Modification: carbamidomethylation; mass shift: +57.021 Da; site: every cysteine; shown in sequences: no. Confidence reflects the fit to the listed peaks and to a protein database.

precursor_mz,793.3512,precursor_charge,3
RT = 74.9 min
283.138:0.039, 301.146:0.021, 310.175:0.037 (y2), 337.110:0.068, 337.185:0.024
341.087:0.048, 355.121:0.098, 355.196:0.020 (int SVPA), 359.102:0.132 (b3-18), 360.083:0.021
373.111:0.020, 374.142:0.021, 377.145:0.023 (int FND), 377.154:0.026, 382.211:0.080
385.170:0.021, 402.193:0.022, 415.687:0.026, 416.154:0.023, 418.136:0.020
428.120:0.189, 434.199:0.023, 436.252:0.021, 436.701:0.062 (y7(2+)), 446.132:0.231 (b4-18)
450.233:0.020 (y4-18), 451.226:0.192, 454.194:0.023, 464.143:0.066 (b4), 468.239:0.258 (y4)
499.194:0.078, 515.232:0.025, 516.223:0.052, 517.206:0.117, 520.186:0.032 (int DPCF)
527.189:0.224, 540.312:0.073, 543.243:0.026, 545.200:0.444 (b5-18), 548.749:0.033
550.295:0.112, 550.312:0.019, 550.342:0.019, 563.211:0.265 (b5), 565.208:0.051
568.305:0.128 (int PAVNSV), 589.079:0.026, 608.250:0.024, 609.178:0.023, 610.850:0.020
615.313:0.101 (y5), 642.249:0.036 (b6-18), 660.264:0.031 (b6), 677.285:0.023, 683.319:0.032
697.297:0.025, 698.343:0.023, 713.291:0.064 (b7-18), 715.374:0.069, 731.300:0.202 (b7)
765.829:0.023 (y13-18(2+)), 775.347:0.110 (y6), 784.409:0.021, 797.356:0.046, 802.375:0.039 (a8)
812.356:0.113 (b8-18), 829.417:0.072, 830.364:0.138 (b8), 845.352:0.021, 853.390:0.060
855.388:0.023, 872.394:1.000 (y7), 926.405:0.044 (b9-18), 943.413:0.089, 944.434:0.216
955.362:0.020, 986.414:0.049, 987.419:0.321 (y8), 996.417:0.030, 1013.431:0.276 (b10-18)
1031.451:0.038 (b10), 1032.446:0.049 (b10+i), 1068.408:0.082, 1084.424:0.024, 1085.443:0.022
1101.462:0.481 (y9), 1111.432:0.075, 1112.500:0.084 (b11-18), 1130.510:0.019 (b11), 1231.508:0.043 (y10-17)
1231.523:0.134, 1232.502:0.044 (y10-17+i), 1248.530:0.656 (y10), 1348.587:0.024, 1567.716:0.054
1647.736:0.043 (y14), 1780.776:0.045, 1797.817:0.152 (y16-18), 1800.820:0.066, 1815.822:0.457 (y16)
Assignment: ESCSVPAVNSVFNDPCFGTYK
Chance of being right: 99%
Modifications: only the fixed ones | Intensity explained: 66% | Backbone bonds with an ion: 14 of 20 | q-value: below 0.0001 | Residues the ladder does not order: E1-S4, N9-S10, G18-T19, Y20-K21

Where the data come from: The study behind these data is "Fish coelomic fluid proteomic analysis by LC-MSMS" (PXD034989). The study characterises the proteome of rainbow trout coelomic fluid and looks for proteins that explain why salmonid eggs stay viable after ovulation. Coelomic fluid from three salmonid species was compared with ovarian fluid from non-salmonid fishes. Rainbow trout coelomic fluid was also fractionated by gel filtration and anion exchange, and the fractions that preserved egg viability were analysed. The protease here was trypsin. MS instrument: timsTOF Pro.